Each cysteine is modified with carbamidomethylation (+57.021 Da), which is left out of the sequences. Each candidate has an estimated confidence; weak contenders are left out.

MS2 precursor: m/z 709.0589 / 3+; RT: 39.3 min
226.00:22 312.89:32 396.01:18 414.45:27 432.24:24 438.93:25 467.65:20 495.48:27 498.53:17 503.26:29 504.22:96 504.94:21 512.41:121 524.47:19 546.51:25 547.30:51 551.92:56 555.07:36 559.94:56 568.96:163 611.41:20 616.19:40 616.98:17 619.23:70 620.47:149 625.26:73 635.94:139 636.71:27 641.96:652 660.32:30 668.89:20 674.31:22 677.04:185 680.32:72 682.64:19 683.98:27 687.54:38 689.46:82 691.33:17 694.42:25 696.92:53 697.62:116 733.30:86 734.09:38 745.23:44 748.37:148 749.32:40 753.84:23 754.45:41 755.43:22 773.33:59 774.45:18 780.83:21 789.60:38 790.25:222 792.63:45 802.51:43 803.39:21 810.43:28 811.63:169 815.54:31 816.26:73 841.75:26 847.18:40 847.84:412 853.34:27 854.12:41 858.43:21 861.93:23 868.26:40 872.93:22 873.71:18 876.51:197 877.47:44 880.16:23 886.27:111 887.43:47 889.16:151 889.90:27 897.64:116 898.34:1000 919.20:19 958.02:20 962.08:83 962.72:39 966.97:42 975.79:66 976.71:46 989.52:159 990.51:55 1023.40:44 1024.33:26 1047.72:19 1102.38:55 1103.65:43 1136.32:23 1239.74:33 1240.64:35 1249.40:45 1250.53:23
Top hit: SDKTDLLIHLLKEDTVER [very strong]
Chemical formula: C92H157N25O32 | Calculated monoisotopic mass: 2124.1426 Da | Matched intensity: 63% | Bond coverage: 14 of 17 | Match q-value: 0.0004 | Organism: Trichococcus patagoniensis | Neutral mass: 2124.155 Da | Residues the ladder does not order: S1-D2, V16-R18
Fragment annotation: y15(2+) (898.34); y16(3+) (641.96); y14(2+) (847.84); y13(2+) (790.25); y7 (876.51); y11(2+) (677.04); b14(2+) (811.63); b10(2+) (568.96); y8 (989.52); y15-H2O(2+) (889.16); y10(2+) (620.47); y6 (748.37); b9(2+) (512.41); y4 (504.22); y12(2+) (733.30); y16(2+) (962.08); b12(2+) (689.46); y5 (619.23); b7 (773.33); y9(2+) (551.92); y8 iso1 (990.51); b5 (547.30); y7 iso1 (877.47); y6 iso1 (749.32); y10 (1239.74); b6 (660.32); b4 (432.24); b15(2+) (861.93); b7 iso1 (774.45)

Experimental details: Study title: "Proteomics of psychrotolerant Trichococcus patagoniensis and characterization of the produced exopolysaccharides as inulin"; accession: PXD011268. Sample species: Trichococcus patagoniensis. Conditions of this sample: strain: DSM 18806T; material: cells; treatment: growth at 0 °C; extract: French press lysate, in-gel tryptic digest; fraction: gel slice b. Digestion was done with trypsin. For these measurements the instrument was LTQ Orbitrap and fragmentation was done by CID. Fragments were measured at unit resolution, so match them within 0.5 m/z.